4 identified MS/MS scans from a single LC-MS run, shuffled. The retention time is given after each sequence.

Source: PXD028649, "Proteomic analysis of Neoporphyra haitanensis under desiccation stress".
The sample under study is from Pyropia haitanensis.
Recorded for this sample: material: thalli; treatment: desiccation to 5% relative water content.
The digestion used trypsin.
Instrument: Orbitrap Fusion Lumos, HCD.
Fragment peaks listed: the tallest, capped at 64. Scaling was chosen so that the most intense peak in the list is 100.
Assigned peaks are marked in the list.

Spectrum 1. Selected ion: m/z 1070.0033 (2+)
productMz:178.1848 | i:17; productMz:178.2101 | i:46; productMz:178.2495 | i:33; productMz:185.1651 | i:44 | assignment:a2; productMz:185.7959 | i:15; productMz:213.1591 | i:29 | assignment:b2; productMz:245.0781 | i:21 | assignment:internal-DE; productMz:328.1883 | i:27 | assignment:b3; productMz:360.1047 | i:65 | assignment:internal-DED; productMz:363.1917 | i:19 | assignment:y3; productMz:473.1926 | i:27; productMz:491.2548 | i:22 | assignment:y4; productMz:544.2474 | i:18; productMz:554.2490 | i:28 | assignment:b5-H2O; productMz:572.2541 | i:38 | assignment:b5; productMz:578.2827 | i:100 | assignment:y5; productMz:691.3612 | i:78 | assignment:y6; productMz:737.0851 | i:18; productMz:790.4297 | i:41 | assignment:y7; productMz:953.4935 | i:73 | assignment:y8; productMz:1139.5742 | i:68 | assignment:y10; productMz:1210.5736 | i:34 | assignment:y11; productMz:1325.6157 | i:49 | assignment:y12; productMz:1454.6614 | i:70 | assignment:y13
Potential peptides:
- LVDEDIEDAAN(deam)YVLSQSEK - fairly confident
tR = 39.0 min

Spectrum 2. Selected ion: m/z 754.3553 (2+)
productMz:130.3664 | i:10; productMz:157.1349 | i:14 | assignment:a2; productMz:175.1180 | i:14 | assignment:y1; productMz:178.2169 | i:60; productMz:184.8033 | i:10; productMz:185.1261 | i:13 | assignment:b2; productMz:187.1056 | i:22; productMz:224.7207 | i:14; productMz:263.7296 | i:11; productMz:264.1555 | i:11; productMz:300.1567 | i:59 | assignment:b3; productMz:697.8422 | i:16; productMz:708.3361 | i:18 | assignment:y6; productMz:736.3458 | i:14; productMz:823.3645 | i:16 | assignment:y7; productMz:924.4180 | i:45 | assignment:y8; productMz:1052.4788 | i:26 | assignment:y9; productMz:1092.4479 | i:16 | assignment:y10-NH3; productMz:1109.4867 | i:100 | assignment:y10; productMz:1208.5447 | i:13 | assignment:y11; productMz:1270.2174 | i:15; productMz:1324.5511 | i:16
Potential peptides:
- IADVGQTDDFEAAR - confident
tR = 24.4 min

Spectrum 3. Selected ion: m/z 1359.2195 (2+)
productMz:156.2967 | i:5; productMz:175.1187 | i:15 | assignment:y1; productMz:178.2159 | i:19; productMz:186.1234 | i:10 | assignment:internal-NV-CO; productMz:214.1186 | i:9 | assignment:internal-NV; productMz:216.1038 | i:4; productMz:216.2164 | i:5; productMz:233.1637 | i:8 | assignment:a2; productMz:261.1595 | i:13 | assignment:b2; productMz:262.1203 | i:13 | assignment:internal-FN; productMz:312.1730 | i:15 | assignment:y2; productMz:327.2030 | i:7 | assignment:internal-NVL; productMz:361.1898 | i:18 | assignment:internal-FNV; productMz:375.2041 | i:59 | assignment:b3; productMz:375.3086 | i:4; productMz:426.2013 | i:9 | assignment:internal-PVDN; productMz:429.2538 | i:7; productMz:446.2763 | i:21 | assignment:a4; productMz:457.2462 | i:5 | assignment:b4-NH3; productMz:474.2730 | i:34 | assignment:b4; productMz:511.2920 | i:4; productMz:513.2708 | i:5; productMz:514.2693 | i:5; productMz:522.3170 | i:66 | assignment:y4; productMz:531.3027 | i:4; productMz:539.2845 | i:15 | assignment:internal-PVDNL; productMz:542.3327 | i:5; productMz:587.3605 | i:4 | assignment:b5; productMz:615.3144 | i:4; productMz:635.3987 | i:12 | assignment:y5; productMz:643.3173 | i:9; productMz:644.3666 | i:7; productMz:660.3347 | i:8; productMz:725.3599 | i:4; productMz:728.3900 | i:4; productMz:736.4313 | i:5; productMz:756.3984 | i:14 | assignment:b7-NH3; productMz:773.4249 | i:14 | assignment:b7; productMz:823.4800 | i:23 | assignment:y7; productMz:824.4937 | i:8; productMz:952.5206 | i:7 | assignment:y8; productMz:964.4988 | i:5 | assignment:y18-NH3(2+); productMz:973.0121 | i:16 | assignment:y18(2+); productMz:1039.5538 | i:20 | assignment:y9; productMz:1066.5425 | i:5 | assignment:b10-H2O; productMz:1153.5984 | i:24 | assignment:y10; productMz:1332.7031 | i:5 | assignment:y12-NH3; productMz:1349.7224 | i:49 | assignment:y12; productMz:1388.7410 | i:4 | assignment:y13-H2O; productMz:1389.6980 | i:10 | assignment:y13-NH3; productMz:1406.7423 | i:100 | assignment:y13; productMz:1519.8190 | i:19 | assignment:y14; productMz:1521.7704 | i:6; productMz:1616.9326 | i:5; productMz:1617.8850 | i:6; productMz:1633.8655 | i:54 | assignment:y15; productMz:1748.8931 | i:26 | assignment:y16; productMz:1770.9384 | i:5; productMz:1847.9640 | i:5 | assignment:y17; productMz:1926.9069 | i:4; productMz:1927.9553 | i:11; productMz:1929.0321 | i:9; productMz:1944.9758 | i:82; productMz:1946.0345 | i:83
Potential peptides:
- IFNVLGEPVDNLGPVNSESTLPIHR - confident
tR = 52.6 min

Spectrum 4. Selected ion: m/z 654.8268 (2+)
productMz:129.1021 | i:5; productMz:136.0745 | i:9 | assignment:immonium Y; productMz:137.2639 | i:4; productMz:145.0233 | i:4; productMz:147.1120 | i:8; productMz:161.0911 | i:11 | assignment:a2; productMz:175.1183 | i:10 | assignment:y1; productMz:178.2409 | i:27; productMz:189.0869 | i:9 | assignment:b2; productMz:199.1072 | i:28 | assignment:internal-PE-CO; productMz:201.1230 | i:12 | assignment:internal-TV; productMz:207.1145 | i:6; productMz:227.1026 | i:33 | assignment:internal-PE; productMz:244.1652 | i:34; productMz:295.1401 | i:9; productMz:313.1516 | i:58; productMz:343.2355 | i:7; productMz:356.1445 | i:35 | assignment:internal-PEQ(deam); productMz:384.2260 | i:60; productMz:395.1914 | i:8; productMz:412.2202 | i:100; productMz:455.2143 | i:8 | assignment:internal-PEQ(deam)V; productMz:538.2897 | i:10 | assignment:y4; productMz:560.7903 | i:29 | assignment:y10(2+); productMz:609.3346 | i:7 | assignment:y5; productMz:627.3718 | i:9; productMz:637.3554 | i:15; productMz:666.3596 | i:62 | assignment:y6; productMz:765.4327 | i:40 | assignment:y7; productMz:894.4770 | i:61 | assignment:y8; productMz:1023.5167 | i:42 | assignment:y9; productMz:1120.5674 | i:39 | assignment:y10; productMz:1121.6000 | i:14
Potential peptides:
- TSPEQ(deam)VGAYTVR - confident
tR = 21.9 min